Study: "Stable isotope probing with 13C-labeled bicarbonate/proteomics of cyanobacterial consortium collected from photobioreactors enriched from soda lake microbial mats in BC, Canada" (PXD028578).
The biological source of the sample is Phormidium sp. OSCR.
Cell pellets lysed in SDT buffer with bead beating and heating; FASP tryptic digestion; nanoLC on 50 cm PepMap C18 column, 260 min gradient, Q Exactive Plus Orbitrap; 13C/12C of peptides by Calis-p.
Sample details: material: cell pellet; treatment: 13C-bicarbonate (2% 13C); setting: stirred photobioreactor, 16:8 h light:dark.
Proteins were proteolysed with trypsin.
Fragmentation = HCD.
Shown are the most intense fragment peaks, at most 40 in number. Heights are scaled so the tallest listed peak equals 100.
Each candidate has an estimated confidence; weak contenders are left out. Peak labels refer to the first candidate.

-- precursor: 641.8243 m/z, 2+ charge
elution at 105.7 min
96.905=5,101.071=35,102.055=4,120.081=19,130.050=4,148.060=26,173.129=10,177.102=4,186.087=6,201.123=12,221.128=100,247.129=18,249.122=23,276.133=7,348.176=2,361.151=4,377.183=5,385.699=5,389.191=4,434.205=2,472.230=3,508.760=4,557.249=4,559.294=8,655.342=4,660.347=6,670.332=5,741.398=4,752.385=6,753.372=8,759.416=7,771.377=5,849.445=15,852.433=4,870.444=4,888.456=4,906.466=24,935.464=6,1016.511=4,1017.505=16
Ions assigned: immonium Q 101.071; immonium E 102.055; immonium F 120.081; y1-H2O 130.050; y1 148.060; internal TV-CO 173.129; internal QG 186.087; internal TV 201.123; a2 221.128; y2 247.129; b2 249.122; internal FQ 276.133; y3 348.176; b3 377.183; internal GPPH 389.191; b4 434.205; y10-H2O++ 508.760; b11-H2O++ 559.294; y6 655.342; y7 752.385; y8 849.445; y9-H2O 888.456; y9 906.466; b9 935.464; y10-H2O 1016.511; y10-NH3 1017.505
What it could be:
1) TFQGPPHGITVE | near certain, 99%
Molecular formula: C58H87N15O18; Calculated monoisotopic mass: 1281.6354 Da; Share of listed intensity explained: 84%; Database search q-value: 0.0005; Protein match: Ribulose bisphosphate carboxylase large chain (cbbL, K9VPY5); Residues: 148-159; Termini: one end was not made by the enzyme; Order not fixed by the main ion series: T1-F2, H7-I9